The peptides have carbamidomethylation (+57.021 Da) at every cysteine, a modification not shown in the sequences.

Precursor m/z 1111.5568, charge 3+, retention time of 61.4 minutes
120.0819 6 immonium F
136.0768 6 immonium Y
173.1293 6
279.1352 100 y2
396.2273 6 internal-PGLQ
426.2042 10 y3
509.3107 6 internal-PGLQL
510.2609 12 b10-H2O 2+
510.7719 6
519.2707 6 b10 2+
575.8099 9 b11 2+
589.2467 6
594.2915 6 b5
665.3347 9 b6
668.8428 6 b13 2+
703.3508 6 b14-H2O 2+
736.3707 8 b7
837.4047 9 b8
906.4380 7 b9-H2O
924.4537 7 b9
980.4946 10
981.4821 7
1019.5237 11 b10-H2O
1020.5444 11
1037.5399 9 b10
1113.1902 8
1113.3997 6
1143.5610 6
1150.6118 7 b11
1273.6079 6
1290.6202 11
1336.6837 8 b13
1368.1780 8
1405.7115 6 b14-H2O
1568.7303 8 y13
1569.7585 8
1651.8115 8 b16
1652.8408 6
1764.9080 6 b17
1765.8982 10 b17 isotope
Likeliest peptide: HLDEVAATSILDASVEIPGLQLNNQDYFPY (prob. 0.90)
PTMs: none
Formula: C150H226N36O50
Monoisotopic mass: 3331.6249 Da
Precursor error: +7.1 ppm
Intensity explained: 74%
Bond coverage: 12 of 29
Source protein: V-type proton ATPase subunit C 2 (ATP6V1C2, Q8NEY4)
Position in protein: 387-416
Species: Homo sapiens

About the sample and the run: The sample material stems from Homo sapiens. Fragmentation was done with HCD.